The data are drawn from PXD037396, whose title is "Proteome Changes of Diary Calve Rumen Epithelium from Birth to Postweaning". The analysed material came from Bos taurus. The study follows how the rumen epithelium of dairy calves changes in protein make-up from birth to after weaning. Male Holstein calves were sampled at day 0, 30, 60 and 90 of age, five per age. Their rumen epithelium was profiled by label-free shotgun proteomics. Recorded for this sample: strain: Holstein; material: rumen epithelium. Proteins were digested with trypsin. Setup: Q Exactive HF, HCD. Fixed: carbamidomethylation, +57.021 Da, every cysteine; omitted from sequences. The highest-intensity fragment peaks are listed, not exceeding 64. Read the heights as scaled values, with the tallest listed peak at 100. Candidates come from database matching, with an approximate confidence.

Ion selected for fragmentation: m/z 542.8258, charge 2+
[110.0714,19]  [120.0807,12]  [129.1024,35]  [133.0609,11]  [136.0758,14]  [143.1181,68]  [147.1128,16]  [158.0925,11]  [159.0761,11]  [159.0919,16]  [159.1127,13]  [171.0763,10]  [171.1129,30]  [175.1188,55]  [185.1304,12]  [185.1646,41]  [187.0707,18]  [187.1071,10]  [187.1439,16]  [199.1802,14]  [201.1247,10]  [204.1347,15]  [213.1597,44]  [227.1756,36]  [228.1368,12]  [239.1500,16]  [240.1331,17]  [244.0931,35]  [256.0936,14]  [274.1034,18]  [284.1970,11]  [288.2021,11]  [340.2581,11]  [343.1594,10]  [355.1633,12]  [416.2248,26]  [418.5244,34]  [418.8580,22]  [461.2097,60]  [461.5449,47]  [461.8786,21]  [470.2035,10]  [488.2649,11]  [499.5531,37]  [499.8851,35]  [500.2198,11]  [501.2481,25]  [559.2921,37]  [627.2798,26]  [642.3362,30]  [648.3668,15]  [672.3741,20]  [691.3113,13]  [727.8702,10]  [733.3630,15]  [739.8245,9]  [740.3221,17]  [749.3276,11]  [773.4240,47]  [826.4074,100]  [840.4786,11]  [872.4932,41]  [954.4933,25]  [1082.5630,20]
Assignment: VLVTLAAQNR, 99%
Modified residues: none; Mass error: -2.8 ppm; Matched intensity: 20%; Bonds covered: 5 of 9; Protein match: FAST kinase domain-containing protein 4 (TBRG4, Q3SZK4); Location: 262-271; Protein's organism: Bos taurus; Order not fixed by the main ion series: V1-L2, A6-N9
Labelled peaks: 158.0925 y1-NH3+; 175.1188 y1+; 185.1646 a2+; 213.1597 b2+; 559.2921 y5+; 672.3741 y6+; 773.4240 y7+; 872.4932 y8+